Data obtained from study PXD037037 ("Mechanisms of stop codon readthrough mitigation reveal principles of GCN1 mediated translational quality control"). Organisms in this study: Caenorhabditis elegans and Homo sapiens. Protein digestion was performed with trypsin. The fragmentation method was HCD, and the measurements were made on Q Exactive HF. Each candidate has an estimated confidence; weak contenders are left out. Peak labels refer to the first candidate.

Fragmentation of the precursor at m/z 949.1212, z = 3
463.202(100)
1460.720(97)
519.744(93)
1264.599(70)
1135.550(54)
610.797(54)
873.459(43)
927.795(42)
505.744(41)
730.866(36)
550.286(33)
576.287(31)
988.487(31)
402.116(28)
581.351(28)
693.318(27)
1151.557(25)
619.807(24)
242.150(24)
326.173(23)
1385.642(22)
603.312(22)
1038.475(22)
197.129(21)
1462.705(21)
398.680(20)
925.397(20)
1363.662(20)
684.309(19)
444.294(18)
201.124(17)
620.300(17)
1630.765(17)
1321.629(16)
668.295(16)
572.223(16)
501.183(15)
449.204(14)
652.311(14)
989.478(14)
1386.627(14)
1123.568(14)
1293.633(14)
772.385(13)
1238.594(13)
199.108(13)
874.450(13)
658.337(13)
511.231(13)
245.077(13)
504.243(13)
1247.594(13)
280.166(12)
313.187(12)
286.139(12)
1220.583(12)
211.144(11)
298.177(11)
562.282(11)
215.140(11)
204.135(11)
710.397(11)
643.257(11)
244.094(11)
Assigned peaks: int PV (197.129), int LS (201.124), int PVE (326.173), b6^2 (398.680), y4 (444.294), b7^2 (463.202), b8-17^2 (511.231), b8^2 (519.744), b9^2 (576.287), y5 (581.351), b10-18^2 (610.797), b10^2 (619.807), b5 (668.295), b11-18^2 (684.309), b11^2 (693.318), y6 (710.397), y12^2 (730.866), y7 (873.459), b7 (925.397), y8 (988.487), b8 (1038.475), a9 (1123.568), y9 (1135.550), b9 (1151.557), b10-18 (1220.583), b10 (1238.594), y10 (1264.599), b11-64 (1321.629), y11 (1363.662), b11 (1385.642), y12 (1460.720)
Top hit: MNREHQELLSM[+15.9949]PVEFDYEHGLVR (very high, 99%)
Mass error: +3.3 ppm | Explained intensity: 65% | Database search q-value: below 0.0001 | Protein's organism: Caenorhabditis elegans | Neutral mass: 2844.342 Da | Order not shown by the fragments: M1-H5, G20-R23